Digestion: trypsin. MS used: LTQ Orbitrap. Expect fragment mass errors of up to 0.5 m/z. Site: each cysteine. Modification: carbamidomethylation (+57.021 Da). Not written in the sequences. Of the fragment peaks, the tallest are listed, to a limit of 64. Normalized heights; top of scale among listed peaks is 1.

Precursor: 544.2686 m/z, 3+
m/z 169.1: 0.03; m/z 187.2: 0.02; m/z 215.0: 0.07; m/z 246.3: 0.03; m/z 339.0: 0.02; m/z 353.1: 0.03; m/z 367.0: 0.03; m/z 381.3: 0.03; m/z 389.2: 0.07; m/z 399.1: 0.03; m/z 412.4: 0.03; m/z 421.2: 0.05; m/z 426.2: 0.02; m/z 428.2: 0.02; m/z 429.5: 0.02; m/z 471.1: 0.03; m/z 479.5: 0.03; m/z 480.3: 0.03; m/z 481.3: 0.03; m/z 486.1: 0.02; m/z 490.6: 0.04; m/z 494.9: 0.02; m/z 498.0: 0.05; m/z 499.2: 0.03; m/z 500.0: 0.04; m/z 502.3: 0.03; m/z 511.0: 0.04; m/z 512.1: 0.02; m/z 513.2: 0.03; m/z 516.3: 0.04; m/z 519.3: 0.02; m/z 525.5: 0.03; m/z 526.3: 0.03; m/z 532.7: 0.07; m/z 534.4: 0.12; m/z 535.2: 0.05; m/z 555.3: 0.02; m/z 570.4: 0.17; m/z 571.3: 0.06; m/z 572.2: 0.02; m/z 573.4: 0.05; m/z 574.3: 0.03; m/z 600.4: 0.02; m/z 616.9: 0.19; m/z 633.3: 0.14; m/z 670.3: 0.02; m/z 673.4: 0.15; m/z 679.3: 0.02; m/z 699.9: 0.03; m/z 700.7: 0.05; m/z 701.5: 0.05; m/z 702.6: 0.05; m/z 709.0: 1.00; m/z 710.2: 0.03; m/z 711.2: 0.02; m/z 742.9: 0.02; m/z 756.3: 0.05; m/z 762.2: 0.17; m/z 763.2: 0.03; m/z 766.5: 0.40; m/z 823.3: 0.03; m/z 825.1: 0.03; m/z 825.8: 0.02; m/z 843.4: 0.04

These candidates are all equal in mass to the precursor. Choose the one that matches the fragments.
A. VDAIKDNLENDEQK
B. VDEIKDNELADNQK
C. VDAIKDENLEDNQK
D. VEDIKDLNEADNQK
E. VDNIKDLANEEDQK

VDAIKDNLENDEQK, choice A.

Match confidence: 0.99
Interpreted peaks: 519.3 y4; 633.3 y5; 762.2 y6; 616.9 y10(2+); 673.4 y11(2+); 709.0 y12(2+); 766.5 y13(2+); 215.0 b2; 399.1 b4; 756.3 b7; 763.2 y6+i